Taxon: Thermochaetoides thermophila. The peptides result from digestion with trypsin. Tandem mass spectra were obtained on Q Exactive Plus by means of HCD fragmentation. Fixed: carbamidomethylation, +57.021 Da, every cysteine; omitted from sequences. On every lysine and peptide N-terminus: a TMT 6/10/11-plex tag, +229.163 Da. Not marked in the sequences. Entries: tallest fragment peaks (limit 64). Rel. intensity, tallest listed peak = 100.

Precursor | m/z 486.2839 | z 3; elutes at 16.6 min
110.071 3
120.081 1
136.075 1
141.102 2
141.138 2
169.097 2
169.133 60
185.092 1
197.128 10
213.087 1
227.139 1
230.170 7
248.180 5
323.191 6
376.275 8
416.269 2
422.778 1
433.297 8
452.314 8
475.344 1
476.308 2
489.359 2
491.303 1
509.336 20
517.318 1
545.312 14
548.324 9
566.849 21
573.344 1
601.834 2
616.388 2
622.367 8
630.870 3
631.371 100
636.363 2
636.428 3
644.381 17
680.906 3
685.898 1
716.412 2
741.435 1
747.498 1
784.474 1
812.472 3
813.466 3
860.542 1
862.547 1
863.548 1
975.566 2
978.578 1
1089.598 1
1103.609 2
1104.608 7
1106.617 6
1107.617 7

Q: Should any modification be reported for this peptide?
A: Yes, as follows: deamidation on N8.

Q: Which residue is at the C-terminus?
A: Lysine, written K.

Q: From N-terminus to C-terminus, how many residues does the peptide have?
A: Peptide length = 10 residues.

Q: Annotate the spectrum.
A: y1 +K at 376.275, y2 +G at 433.297, y3 +N[+0.9840] at 548.324, y4^2 +P at 323.191, y5 +A at 716.412, y6 +P at 813.466, b2 +SV at 416.269, b3 +E at 545.312, b4 +V at 644.381, b5 +P at 741.435, b6 +A at 812.472, a3 at 517.318, a4 at 616.388, a6 at 784.474, intact tag at 230.170

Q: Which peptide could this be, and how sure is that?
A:
* SVEVPAPN[+0.9840]GK	99%

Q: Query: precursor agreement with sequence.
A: Calculated m/z: 486.2852; error: -2.8 ppm.

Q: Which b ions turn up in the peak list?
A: b2, b3, b4, b5 and b6.

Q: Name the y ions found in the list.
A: y1, y2, y3, y4, y5 and y6.